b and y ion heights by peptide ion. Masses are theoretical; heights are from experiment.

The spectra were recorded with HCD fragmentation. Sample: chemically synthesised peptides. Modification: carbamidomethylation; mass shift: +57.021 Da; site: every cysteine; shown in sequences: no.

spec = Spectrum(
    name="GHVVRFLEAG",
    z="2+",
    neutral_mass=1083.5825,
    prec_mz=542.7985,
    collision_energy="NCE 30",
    mass=np.array([147.076, 195.088, 275.166, 276.119, 294.156, 348.701, 393.224, 405.243, 469.764, 505.283, 514.288, 549.326, 692.373, 696.394, 791.441, 809.478, 890.509, 938.521]),
    intensity=np.array([14, 100, 2, 3, 32, 9, 3, 17, 52, 29, 13, 5, 10, 4, 47, 12, 77, 22]),
    ion=["y2", "b2", "b5²⁺", "y3", "b3", "b6²⁺", "b4", "b7²⁺", "b8²⁺", "b9²⁺", "y9²⁺", "b5", "y6", "b6", "y7", "b7", "y8", "b8"]
)

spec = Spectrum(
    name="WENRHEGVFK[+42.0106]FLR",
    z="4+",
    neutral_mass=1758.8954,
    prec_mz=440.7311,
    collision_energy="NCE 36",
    mass=np.array([175.119, 218.139, 288.203, 303.192, 316.129, 362.170, 426.691, 435.271, 455.202, 504.736, 578.270, 586.273, 605.377, 723.332, 752.445, 852.375, 909.396, 1008.465, 1155.533]),
    intensity=np.array([48, 2, 49, 2, 4, 7, 11, 100, 60, 25, 11, 5, 17, 10, 4, 4, 11, 8, 2]),
    ion=["y1", "y3²⁺", "y2", "y4²⁺", "b2", "b5²⁺", "b6²⁺", "y3", "b7²⁺", "b8²⁺", "b9²⁺", "b4", "y4", "b5", "y5", "b6", "b7", "b8", "b9"]
)

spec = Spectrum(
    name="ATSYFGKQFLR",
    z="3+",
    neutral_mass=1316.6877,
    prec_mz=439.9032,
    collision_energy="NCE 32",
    mass=np.array([173.092, 175.119, 288.203, 346.216, 374.727, 435.271, 448.261, 529.793, 563.330, 573.309, 623.833, 691.425, 748.446, 895.515, 1058.578]),
    intensity=np.array([20, 81, 13, 10, 21, 28, 51, 24, 48, 28, 12, 18, 100, 79, 5]),
    ion=["b2", "y1", "y2", "y5²⁺", "y6²⁺", "y3", "y7²⁺", "y8²⁺", "y4", "y9²⁺", "y10²⁺", "y5", "y6", "y7", "y8"]
)

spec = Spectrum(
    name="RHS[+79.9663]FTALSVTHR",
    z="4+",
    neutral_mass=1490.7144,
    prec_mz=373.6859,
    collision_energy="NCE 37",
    mass=np.array([147.587, 156.593, 175.119, 207.116, 231.086, 294.167, 304.621, 312.178, 355.145, 390.663, 413.226, 512.294, 599.326, 712.410, 780.319, 783.447]),
    intensity=np.array([11, 15, 100, 10, 2, 55, 2, 45, 6, 3, 94, 19, 40, 10, 6, 6]),
    ion=["b2²⁺", "y2²⁺", "y1", "y3²⁺", "b3²⁺", "b2", "b4²⁺", "y2", "b5²⁺", "b6²⁺", "y3", "y4", "y5", "y6", "b6", "y7"]
)

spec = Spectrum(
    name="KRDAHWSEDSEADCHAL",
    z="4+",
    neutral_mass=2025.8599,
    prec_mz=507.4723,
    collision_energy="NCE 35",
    mass=np.array([132.102, 203.139, 285.203, 304.667, 308.131, 340.198, 343.650, 375.841, 397.706, 400.230, 404.851, 441.222, 471.267, 500.229, 505.744, 563.257, 606.773, 608.326, 615.255, 671.295, 686.293, 764.327, 794.406]),
    intensity=np.array([26, 18, 5, 8, 10, 34, 11, 3, 23, 5, 5, 27, 3, 39, 29, 100, 74, 31, 61, 44, 44, 5, 11]),
    ion=["y1", "y2", "b2", "b5²⁺", "y5²⁺", "y3", "y6²⁺", "b9³⁺", "b6²⁺", "b3", "b10³⁺", "b7²⁺", "b4", "y4", "b8²⁺", "b9²⁺", "b10²⁺", "b5", "y5", "b11²⁺", "y6", "b13²⁺", "b6"]
)